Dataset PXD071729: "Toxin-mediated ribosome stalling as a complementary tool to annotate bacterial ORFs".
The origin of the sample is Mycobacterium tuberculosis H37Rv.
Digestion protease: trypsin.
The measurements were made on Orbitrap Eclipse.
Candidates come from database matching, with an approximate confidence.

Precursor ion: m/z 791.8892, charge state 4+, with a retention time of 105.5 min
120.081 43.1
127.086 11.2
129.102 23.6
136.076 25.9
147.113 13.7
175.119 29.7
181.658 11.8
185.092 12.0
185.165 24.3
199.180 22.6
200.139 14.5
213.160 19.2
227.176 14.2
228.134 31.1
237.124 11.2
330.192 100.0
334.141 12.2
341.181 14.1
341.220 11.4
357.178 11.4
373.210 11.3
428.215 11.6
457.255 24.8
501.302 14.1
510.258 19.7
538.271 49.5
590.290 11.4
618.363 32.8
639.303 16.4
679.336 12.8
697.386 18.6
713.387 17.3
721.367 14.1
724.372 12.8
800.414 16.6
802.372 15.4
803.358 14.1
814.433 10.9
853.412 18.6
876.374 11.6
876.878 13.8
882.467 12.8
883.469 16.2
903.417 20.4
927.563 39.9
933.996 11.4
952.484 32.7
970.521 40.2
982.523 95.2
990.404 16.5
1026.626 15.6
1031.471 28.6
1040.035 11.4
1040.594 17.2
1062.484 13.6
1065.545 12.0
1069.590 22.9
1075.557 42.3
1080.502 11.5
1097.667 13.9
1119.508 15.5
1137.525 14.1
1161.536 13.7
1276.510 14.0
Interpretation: QAC[Carbamidomethyl]DFRDNLGDFTTAGLNVVGISPDKPEK (0.90)
Modifications: carbamidomethylation on C3; Molecular formula: C136H214N38O47S; Error: +1.0 ppm; Explained intensity: 19%; Backbone bonds with an ion: 8 of 28; From protein: Putative peroxiredoxin Rv2521 (bcp, P9WIE1); Precursor neutral mass: 3163.528 Da; Order not shown by the fragments: Q1-V19, P24-D25, P27-E28
Labelled peaks:
147.113,y1
373.210,y3
501.302,y4
713.387,y6
800.414,y7
457.255,y8²⁺
970.521,y9
1069.590,y10
129.102,y1-H2O
876.374,b16-H2O²⁺
876.878,b16-NH3²⁺
120.081,imm. F